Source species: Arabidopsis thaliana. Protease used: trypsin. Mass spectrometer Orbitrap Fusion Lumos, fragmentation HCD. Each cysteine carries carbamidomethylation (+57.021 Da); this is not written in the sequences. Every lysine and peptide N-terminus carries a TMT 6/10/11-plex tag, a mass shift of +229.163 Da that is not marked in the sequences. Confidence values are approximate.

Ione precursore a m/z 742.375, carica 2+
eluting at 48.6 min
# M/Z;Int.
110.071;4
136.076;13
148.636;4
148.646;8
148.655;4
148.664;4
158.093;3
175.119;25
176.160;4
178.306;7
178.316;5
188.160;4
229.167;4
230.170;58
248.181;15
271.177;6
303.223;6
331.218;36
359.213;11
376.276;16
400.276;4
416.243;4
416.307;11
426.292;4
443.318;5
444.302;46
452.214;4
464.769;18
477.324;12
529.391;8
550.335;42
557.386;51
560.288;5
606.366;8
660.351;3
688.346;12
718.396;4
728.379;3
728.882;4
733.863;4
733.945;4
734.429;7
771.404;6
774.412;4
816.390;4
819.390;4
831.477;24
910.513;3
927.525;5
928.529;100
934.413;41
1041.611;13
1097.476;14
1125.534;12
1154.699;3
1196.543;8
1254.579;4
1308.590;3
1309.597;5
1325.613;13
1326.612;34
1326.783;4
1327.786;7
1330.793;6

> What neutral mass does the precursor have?
1482.735 Da, calculated as (m/z − 1.00728) × 2.

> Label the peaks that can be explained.
y(1) +R 175.119 | y(4) +YVI 550.335 | y(9) 1125.534 | b(1) +E 359.213 | b(3) +SN 560.288 | b(4) +Q 688.346 | b(5) +M 819.390 | b(6) +D 934.413 | b(7) +Y 1097.476 | b(8) +V 1196.543 | y(1)-NH3 158.093 | y(2)-NH3 271.177 | a(1) 331.218 | a(4) 660.351 | p-NH3²⁺ 733.863 | imm. Y 136.076 | cleaved tag 230.170

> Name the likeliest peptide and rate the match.
ESNQMDYVIR
Chance of being right: 99%
Probable co-eluting peptide: TILPPQETK, 2+, precursor 742.96. Ions: y(1) 376.276 | b(2) 444.302 | y(2) 477.324 | b(3) 557.386 | y(3) 606.366 | y(4) 734.429 | y(5) 831.477 | y(6) 928.529 | y(7) 1041.611 | y(8) 1154.699